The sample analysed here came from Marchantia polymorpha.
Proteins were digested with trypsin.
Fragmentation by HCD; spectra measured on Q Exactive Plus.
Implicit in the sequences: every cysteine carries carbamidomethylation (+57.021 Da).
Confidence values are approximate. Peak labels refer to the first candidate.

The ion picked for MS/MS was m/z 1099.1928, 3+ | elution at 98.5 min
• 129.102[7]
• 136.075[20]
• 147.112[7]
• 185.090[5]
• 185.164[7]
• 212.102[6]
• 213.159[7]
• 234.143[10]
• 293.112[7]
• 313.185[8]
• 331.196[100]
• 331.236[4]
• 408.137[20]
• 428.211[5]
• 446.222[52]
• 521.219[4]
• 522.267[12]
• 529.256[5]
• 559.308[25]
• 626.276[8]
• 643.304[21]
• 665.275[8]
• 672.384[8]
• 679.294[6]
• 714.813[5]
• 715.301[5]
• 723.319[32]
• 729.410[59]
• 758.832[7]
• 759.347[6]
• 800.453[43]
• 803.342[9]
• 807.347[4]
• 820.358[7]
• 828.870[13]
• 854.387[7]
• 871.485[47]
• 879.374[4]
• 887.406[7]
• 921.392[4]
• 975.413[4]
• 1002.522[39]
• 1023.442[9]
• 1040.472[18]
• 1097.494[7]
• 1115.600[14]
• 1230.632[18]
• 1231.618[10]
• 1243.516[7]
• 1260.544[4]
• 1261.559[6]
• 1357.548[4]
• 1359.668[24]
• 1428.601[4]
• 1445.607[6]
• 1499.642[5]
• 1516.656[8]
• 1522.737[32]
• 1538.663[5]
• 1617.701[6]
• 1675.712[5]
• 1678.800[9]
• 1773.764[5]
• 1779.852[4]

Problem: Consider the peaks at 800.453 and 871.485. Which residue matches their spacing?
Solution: A gap of 71.032 fits alanine (A), residue mass 71.037.

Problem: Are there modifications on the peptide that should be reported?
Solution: The answer is no.

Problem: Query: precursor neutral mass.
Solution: That works out to 3294.557 Da: (m/z − 1.00728) × 3.

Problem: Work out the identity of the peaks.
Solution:
mz,ion
331.196,y3+
729.410,y7+
446.222,y4+
871.485,y9+
800.453,y8+
1002.522,y10+
723.319,b7-NH3+
1522.737,y14+
559.308,y5+
1359.668,y13+
643.304,b6+
408.137,int YED
136.075,Imm-Y
1230.632,y12+
1040.472,b9+
1115.600,y11+
234.143,y2+
1678.800,y16+
1023.442,b9-NH3+
672.384,y6+
313.185,y3-H2O+
626.276,b6-NH3+
1516.656,b14+
129.102,y1-H2O+
1097.494,b10+
147.112,y1+
185.164,a2+
213.159,b2+
293.112,int YE
1243.516,b11-NH3+
854.387,b8+
1617.701,b15+
1445.607,b13+
212.102,int NP
428.211,y4-H2O+
1499.642,b14-NH3+
185.090,int PS
529.256,b5+
1260.544,b11+
521.219,int YEDL
1357.548,b12-NH3+
1779.852,y17+
1428.601,b13-NH3+

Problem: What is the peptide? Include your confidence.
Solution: VLSNDNPNWGYNAATGVYEDLMAAGIIDPSK
How sure: 99%
Other contenders: none found